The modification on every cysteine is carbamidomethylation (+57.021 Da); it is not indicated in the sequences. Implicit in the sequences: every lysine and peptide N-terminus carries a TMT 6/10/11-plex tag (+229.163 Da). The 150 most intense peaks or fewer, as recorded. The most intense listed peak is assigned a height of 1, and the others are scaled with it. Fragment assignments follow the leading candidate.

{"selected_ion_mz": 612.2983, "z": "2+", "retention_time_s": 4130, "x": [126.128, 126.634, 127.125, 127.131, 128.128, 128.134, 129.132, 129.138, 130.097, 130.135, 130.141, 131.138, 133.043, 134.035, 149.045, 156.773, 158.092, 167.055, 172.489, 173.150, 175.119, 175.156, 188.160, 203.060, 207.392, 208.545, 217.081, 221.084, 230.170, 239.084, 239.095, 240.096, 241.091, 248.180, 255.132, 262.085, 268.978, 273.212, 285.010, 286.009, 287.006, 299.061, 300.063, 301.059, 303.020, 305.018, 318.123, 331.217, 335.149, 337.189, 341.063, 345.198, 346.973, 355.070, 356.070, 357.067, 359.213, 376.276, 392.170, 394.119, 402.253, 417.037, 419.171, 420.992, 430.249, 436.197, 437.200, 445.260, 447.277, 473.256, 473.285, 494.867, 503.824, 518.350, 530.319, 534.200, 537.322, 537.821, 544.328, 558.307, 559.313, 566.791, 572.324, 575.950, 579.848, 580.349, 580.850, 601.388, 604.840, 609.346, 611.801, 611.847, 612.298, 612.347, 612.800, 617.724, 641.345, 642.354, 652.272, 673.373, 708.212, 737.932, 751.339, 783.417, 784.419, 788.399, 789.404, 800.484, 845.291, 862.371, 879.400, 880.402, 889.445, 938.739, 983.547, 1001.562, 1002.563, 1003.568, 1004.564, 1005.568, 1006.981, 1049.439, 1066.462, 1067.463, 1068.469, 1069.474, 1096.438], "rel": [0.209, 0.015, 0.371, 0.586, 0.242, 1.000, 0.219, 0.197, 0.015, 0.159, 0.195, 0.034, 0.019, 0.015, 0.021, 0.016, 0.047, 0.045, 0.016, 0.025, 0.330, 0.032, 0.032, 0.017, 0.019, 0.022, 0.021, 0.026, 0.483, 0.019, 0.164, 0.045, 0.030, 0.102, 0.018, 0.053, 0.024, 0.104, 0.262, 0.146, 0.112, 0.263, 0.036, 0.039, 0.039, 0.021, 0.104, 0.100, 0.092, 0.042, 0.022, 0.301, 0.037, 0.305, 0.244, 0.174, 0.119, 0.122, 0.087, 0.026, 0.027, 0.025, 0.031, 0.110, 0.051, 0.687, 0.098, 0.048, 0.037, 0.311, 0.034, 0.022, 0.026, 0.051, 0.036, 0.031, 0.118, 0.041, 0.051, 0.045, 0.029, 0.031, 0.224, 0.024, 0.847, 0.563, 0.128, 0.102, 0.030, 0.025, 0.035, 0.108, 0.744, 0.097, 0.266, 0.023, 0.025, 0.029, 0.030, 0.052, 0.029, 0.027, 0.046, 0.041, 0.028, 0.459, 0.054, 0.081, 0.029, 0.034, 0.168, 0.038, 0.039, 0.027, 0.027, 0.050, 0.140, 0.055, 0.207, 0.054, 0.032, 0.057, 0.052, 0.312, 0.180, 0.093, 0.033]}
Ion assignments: 128.134 [tag reporter], 612.298 [parent 2+], 436.197 [y3], 127.131 [tag reporter], 230.170 [tag ion], 788.399 [b5], 127.125 [tag reporter], 175.119 [y1], 473.256 [b2], 345.198 [b1], 612.800 [parent 2+ isotope], 128.128 [tag reporter], 572.324 [b3], 129.132 [tag reporter], 126.128 [tag reporter], 129.138 [tag reporter], 130.141 [tag reporter], 879.400 [y7], 130.135 [tag reporter], 318.123 [y2-NH3], 437.200 [y3 isotope], 335.149 [y2], 789.404 [b5 isotope], 673.373 [b4], 544.328 [a3], 445.260 [a2], 158.092 [y1-NH3], 751.339 [y6], 889.445 [b6], 880.402 [y7 isotope], 131.138 [tag reporter], 862.371 [y7-NH3], 534.200 [y4-NH3], 419.171 [y3-NH3], 652.272 [y5], 133.043 [imm(C(cam))]
Interpretation: DQVTDTCR
Assignment confidence: 99%
Could also be: none
Mods: only the fixed ones
Bonds covered: 7 of 7
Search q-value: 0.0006
Protein: Carbohydrate sulfotransferase 11 (CHST11, Q9NPF2)
Species: Homo sapiens
Precursor neutral mass: 1222.582 Da
Order not fixed by the main ion series: none

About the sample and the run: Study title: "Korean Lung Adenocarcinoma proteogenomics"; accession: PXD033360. Species: Homo sapiens. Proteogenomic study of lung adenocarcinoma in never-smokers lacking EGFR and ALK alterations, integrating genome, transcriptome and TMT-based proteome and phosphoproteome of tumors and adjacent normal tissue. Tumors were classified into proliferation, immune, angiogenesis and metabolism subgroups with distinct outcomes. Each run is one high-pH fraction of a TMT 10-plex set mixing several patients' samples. Recorded for this sample: material: lung tissue; clinical group: never-smoker lung adenocarcinoma without EGFR or ALK alteration; extract: tryptic peptides, high-pH reversed-phase fraction, global proteome; fraction: 3. Protein cleavage by trypsin. Tandem mass spectra were obtained on Q Exactive by means of HCD fragmentation.